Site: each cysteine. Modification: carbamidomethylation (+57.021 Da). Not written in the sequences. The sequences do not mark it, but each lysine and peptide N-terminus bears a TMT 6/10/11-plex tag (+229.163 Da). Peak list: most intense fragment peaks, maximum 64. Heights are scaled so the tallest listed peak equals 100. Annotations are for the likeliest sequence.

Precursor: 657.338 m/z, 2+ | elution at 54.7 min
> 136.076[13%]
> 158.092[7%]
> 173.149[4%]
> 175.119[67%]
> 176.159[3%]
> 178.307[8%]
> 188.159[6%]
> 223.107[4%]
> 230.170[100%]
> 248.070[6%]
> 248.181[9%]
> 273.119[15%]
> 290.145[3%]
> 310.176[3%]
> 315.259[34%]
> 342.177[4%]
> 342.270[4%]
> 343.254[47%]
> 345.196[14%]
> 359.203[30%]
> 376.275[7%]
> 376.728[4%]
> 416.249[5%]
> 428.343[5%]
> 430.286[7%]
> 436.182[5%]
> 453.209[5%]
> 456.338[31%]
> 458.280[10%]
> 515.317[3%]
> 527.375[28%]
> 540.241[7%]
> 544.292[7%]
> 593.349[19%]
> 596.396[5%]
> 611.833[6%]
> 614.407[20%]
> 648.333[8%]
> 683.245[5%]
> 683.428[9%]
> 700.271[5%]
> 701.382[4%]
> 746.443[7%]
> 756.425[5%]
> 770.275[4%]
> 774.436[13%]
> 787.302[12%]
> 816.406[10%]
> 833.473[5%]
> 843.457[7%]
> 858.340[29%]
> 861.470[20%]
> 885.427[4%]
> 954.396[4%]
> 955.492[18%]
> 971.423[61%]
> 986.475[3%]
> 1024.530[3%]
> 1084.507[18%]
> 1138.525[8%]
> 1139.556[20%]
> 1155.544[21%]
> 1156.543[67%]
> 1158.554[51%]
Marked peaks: 175.12 y1 +R; 290.15 y2 +D; 453.21 y3 +Y; 540.24 y4 +S; 700.27 y5 +C; 787.30 y6 +S; 858.34 y7 +A; 971.42 y8 +L; 343.25 b1 +I; 456.34 b2 +L; 527.38 b3 +A; 614.41 b4 +S; 774.44 b5 +C; 861.47 b6 +S; 1024.53 b7 +Y; 1139.56 b8 +D; 158.09 y1-NH3; 273.12 y2-NH3; 436.18 y3-NH3; 683.25 y5-NH3; 770.28 y6-NH3; 954.40 y8-NH3; 596.40 b4-H2O; 756.43 b5-H2O; 843.46 b6-H2O; 315.26 a1; 428.34 a2; 746.44 a5; 833.47 a6; 648.33 p-H2O++; 248.07 int SC; 136.08 imm(Y); 230.17 cleaved tag
Top hit: ILASCSYDR [very high]
PTMs: only the fixed ones
Chemical formula: C53[13C]4H93N14[15N]O18S
Monoisotopic mass: 1312.6648 Da
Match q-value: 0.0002
Protein's organism: Mus musculus
Measured neutral mass: 1312.661 Da
Termini: one end was not made by the enzyme
Residues the ladder does not order: none

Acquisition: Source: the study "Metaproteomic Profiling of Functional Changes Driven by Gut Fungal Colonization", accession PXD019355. The sample material stems from Mus musculus. Jejunal tissue lysed by bead-beating, trypsin digested, TMT 6-plex labelled, C18 nanoLC 120 min gradient, Orbitrap Fusion Lumos with MS2 and MS3 (SPS) acquisition. The sample: material: jejunal tissue. The sample was digested using trypsin. Setup: Orbitrap Fusion Lumos, HCD.